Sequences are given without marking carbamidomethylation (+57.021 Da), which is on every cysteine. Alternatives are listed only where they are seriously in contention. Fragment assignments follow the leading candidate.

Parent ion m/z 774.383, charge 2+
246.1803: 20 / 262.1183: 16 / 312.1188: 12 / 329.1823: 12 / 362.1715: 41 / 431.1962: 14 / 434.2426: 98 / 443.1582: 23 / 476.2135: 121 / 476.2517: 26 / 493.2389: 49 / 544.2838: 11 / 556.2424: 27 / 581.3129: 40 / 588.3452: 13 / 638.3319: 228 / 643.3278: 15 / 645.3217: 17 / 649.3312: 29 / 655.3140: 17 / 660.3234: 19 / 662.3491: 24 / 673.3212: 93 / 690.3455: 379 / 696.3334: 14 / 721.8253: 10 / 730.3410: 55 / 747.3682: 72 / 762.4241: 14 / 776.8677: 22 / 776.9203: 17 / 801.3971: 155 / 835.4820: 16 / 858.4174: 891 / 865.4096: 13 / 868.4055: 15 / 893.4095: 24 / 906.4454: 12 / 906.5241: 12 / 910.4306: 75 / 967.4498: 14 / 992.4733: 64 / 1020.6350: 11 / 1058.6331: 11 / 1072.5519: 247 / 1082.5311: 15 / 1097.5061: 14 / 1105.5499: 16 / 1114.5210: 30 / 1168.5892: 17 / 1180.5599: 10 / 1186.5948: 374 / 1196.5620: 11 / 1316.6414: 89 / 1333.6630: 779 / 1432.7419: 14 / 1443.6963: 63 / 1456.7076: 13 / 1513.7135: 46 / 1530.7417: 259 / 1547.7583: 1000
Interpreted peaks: 246.18 is y2, 434.24 is y4, 581.31 is y5, 638.33 is y6, 801.40 is y7, 858.42 is y8, 1072.55 is y9, 1186.59 is y10, 1333.66 is y11, 1432.74 is y12, 362.17 is b3, 476.21 is b4, 690.35 is b5, 747.37 is b6, 910.43 is b7, 967.45 is b8, 1114.52 is b9, 1316.64 is y11-NH3, 673.32 is b5-NH3, 730.34 is b6-NH3, 893.41 is b7-NH3, 662.35 is a5, 1547.76 is precursor, 262.12 is int(FN), 329.18 is int(NK[+86.0368]), 476.25 is int(FNK[+86.0368])
Sequence: DVFNK[+86.0368]GYGFGMVK 0.90
Elemental formula: C72H106N16O20S | Intensity explained: 84% | Cleavages seen: 10 of 12 | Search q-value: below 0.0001 | Source protein: Non-selective voltage-gated ion channel VDAC3 (Vdac3, Q60931) | Protein positions: 16-28 | Taxon: Mus musculus | Observed mass: 1546.751 Da

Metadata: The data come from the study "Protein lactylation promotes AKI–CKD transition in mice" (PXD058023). The biological source of the sample is Mus musculus. Sample details: material: kidney. Digested with trypsin. These spectra were measured on timsTOF Pro. Processing: isotope clusters collapsed and converted to charge 1; other peaks left as measured.